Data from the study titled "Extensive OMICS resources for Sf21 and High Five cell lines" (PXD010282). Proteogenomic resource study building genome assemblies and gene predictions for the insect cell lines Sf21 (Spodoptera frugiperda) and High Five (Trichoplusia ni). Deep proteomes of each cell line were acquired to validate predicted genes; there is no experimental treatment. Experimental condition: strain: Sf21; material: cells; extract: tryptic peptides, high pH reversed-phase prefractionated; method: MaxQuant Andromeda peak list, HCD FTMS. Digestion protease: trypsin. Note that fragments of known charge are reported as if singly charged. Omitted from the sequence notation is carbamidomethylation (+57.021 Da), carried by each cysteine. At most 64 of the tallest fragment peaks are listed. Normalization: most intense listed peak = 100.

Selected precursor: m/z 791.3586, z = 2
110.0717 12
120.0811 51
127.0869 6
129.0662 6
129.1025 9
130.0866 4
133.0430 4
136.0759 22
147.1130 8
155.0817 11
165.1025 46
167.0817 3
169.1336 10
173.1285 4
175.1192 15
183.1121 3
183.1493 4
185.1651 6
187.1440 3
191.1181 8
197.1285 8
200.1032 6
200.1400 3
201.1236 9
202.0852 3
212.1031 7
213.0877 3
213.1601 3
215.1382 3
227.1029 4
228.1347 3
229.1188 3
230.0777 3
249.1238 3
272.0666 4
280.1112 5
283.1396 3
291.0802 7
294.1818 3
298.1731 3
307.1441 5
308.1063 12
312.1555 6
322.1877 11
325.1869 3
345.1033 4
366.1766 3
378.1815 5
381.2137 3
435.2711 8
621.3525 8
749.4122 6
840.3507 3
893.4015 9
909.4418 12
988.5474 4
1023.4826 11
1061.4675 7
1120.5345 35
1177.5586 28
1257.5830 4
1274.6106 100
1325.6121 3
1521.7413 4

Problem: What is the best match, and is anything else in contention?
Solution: FCPGPNCQWIFR
ID confidence: firm, 99%

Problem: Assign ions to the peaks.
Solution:
| m/z | ion |
|---|---|
| 1274.6106 | y10+ |
| 120.0811 | F immonium |
| 1120.5345 | y8+ |
| 1177.5586 | y9+ |
| 175.1192 | y1+ |
| 909.4418 | y6+ |
| 308.1063 | b2+ |
| 322.1877 | y2+ |
| 1023.4826 | y7+ |
| 155.0817 | PG internal |
| 435.2711 | y3+ |
| 621.3525 | y4+ |
| 212.1031 | PN internal |
| 749.4122 | y5+ |
| 127.0869 | PG-CO internal |
| 280.1112 | a2+ |
| 1257.5830 | y10-NH3+ |
| 133.0430 | C(cam) immonium |
| 366.1766 | PGPN internal |

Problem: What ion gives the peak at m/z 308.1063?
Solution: The peak at m/z 308.1063 is assigned to b2+, which represents the first 2 residues (FC), charge 1+.

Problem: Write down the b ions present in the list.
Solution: b2.